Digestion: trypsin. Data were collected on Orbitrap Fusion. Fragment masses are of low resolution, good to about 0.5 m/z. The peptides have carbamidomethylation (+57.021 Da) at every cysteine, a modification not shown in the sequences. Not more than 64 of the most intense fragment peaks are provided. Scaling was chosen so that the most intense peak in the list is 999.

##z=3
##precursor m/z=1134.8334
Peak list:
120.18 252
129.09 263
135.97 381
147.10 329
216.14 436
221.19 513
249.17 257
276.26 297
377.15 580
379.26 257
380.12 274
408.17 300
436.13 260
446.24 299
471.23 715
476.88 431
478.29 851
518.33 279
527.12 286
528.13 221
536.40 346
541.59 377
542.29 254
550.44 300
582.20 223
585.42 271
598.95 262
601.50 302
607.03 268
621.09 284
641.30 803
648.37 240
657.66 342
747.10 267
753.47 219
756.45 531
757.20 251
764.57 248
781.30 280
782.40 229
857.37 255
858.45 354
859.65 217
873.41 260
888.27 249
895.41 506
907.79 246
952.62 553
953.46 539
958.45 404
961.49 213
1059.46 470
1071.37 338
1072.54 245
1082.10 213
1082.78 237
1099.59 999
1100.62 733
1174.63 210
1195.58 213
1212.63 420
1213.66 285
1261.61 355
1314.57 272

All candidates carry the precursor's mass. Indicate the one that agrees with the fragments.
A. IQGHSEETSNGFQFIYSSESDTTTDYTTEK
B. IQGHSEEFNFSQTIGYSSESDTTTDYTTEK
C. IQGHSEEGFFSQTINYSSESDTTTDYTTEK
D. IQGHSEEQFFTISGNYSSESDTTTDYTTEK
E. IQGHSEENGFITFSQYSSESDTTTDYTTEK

Answer E: IQGHSEENGFITFSQYSSESDTTTDYTTEK. b and y ion matches: 16 for A, 16 for B, 15 for C, 16 for D and 23 for E.

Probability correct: 0.99
Ions assigned: immonium F (120.18) | y1-H2O (129.09) | immonium Y (135.97) | y1 (147.10) | y2 (276.26) | y3 (377.15) | b4 (436.13) | b9²⁺ (476.88) | y4 (478.29) | b10²⁺ (550.44) | b11²⁺ (607.03) | y5 (641.30) | b12²⁺ (657.66) | y6 (756.45) | b7 (781.30) | y7 (857.37) | b8 (895.41) | y8 (958.45) | y9 (1059.46) | b19²⁺ (1071.37) | b10 (1099.59) | b10+i (1100.62) | y10 (1174.63) | b11-NH3 (1195.58) | b11 (1212.63) | b11+i (1213.66) | y11 (1261.61)